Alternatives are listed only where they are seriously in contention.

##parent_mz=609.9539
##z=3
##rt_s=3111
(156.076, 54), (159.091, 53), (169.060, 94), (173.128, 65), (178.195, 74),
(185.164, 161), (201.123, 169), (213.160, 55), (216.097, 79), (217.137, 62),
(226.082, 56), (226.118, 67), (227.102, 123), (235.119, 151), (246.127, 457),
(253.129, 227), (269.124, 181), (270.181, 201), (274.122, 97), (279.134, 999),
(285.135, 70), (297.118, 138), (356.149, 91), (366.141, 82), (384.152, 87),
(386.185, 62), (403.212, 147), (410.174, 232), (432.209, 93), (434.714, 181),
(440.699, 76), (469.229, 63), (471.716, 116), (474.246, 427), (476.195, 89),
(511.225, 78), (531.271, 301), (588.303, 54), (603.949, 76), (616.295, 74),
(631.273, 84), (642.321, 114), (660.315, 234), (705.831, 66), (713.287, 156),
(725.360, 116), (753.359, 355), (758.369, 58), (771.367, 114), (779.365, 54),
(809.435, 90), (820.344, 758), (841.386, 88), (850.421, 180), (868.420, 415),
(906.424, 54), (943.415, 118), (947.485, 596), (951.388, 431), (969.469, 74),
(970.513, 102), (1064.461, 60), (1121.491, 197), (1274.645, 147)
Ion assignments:
y2 +HP: 253.129
y5 +ELF: 642.321
y6 +E: 771.367
y6++: 386.185
y7 +P: 868.420
y7++: 434.714
y8 +T: 969.469
y2-H2O: 235.119
y6-H2O: 753.359
b2-NH3: 169.060
b3-NH3: 226.082
b4-NH3: 297.118
b5-NH3: 384.152
b6-H2O: 511.225
b8-H2O: 713.287
b9-H2O: 841.386
b10-NH3: 943.415
b10-H2O++: 471.716
b14-H2O++: 705.831
b15-H2O++: 779.365
parent-H2O+++: 603.949
internal GAS: 216.097
internal SDKT: 432.209
internal PEEL: 469.229
internal PEELF: 616.295
Peptide candidates: {"QGGASQSDKTPEELFHP": 0.90}
Modifications: none; Share of listed intensity explained: 29%; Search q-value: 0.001; Protein: Solute carrier family 2, facilitated glucose transporter member 1 (SLC2A1, P11166); Observed mass: 1826.840 Da; Order not fixed by the main ion series: Q1-K9, E13-F15, H16-P17

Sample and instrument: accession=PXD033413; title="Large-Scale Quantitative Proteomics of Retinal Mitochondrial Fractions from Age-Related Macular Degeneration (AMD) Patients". The sample originates from Homo sapiens. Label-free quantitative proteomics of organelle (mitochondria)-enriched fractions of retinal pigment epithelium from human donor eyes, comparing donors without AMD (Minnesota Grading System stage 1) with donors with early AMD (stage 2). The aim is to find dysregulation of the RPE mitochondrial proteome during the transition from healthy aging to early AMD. The sample: material: retinal pigment epithelium, organelle-enriched fraction; clinical group: no AMD (Minnesota Grading System stage 1). The digest was prepared with trypsin. The instrument in this experiment was Orbitrap Fusion Lumos.